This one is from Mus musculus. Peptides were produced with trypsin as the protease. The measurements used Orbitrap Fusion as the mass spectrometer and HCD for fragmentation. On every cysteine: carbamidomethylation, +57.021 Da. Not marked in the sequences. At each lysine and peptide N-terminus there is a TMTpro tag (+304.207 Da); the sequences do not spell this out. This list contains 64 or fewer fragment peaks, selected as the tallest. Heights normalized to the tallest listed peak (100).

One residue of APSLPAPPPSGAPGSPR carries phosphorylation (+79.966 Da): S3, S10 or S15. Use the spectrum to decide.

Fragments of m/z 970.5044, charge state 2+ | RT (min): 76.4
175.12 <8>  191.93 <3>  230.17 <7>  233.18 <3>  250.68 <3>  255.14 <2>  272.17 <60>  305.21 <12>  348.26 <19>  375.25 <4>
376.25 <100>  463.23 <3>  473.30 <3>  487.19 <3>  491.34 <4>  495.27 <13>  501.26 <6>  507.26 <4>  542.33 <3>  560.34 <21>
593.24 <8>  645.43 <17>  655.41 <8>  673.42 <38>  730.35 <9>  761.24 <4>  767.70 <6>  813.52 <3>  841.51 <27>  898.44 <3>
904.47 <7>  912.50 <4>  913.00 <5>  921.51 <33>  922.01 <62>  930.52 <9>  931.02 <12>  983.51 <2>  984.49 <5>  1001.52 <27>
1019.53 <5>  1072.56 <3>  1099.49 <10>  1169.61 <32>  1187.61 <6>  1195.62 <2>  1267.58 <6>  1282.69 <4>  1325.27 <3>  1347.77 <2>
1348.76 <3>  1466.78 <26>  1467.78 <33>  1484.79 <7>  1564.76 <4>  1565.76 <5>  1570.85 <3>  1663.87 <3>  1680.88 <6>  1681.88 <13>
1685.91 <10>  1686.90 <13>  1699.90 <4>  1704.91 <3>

Putting the modification on S15 matches y_5 at 593.24 and b_12 at 1347.77; putting it on S10 does not. The site that agrees with b_3 at 560.34, b_4 at 673.42 and b_6 at 841.51 is S15 and not S3. The modification sits at S15, so the peptide is APSLPAPPPSGAPGS[+79.9663]PR.

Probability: 99%
Interpreted peaks:
175.12: y_1
272.17: y_2
593.24: y_5
1099.49: y_11
1267.58: y_13
1564.76: y_16
376.25: b_1
473.30: b_2
560.34: b_3
673.42: b_4
841.51: b_6
1347.77: b_12
255.14: y_2-NH3
495.27: y_5-H3PO4
904.47: y_10-H3PO4
1001.52: y_11-H3PO4
501.26: y_11-H3PO4^2
1072.56: y_12-H3PO4
1169.61: y_13-H3PO4
1282.69: y_14-H3PO4
1466.78: y_16-H3PO4
542.33: b_3-H2O
655.41: b_4-H2O
1570.85: b_15-H3PO4
348.26: a_1
645.43: a_4
813.52: a_6
921.51: precursor-H3PO4^2
507.26: internal PPPSGA
305.21: tag ion
922.01: precursor-H3PO4^2+i
1348.76: b_12+i
1467.78: y_16-H3PO4+i
1565.76: y_16+i